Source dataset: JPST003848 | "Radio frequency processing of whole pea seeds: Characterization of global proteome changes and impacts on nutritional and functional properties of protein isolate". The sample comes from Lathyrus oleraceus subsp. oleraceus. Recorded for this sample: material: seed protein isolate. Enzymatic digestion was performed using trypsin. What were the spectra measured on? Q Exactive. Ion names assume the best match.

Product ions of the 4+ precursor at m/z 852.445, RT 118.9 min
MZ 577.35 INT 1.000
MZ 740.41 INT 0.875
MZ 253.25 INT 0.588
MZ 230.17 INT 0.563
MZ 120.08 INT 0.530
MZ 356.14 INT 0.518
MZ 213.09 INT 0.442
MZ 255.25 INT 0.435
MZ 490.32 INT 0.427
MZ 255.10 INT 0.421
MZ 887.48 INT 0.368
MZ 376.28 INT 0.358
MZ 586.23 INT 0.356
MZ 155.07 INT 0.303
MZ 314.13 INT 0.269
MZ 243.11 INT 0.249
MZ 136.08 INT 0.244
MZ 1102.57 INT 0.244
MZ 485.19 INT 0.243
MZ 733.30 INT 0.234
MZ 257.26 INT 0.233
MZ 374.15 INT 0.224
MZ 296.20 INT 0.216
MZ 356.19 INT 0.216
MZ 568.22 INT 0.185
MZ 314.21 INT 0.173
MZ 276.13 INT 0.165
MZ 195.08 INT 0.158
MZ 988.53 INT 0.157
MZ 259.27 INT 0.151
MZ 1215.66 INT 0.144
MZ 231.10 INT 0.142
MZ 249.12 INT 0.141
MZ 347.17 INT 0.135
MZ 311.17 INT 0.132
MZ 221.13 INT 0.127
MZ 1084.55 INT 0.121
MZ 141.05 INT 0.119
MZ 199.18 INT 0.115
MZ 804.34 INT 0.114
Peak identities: 120.08 imm. F, 136.08 imm. Y, 213.09 internal ET-18, 221.13 internal TF-28, 230.17 cleaved tag, 231.10 internal ET, 243.11 internal NQ, 249.12 internal TF, 255.10 b2-18, 276.13 internal FQ, 296.20 internal LLS-18, 314.21 internal LLS, 347.17 internal AFQ, 356.14 b3-18, 356.19 internal INQ, 374.15 b3, 376.28 y1, 485.19 b4-18, 490.32 y2, 577.35 y3, 586.23 b5-18, 733.30 b6-18, 740.41 y4, 804.34 b7-18, 887.48 y5, 988.53 y6, 1102.57 y7, 1215.66 y8
Potential peptides: {"[Acetyl]-TETETFAFQAEINQLLSLIINTFYSNK[TMT6plex]": "high, 90%"}
Mods: acetylation on the N-terminus and a TMT 6/10/11-plex tag on K27
Monoisotopic mass: 3405.7547 Da
Share of listed intensity explained: 76%
Cleavages seen: 9 of 26
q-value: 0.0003
Source protein: Histidine kinase/HSP90-like ATPase domain-containing protein (KIW84_054678, A0A9D5AIS4)
Measured neutral mass: 3405.751 Da